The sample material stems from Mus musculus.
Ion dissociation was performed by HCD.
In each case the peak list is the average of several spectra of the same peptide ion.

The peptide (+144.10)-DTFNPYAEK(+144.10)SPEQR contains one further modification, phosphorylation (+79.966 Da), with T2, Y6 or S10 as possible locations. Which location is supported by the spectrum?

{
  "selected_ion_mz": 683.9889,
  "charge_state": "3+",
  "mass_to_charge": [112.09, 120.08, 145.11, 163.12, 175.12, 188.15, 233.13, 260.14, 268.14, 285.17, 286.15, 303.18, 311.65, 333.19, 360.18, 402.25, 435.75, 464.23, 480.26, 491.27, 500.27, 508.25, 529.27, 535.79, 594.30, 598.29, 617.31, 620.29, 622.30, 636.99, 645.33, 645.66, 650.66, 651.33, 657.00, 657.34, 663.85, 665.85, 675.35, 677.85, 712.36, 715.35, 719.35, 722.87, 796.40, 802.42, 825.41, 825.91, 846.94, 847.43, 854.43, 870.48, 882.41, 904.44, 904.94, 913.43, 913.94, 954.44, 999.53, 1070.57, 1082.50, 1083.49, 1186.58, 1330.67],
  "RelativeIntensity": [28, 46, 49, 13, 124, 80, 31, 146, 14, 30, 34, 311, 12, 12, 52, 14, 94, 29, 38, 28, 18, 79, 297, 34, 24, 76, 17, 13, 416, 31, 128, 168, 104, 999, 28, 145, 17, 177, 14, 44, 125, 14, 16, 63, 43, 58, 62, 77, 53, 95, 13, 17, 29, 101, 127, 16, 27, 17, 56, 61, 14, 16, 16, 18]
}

So it is S10: (+144.10)-DTFNPYAEK(+144.10)S(+79.97)PEQR. b9^2+ at 677.85, b6 at 882.41 and b8 at 1082.50 will fit S10 but will not fit Y6. Modification at S10 explains b3 at 508.25, b4 at 622.30 and b9^2+ at 677.85; modification at T2 does not.

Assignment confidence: confident, 99%
Fragment annotation: parent-H3PO4^3+ (651.33), b4 (622.30), y2 (303.18), y4 (529.27), y10-H3PO4^2+ (665.85), b1 (260.14), b10-H3PO4^2+ (712.36), y1 (175.12), y6-H3PO4^2+ (435.75), b3 (508.25), b12-H3PO4^2+ 13C (825.91), y5-H3PO4 (598.29), y11-H3PO4^2+ (722.87), b12-H3PO4^2+ (825.41), y8-H3PO4 (1070.57), y7-H3PO4 (999.53), tag ion (145.11), Imm-F (120.08), b9^2+ (677.85), y12-H3PO4^2+ (796.40), a3 (480.26), y2-NH3 (286.15), y8-H3PO4^2+ (535.79), y2-H2O (285.17), b6 (882.41), Imm-R-NH3 (112.09), a4 (594.30), y7-H3PO4^2+ (500.27), y9-H3PO4^2+ (617.31), b5 (719.35), b8 13C (1083.49), b8 (1082.50), EK(+144.10) internal (402.25), a2 (333.19)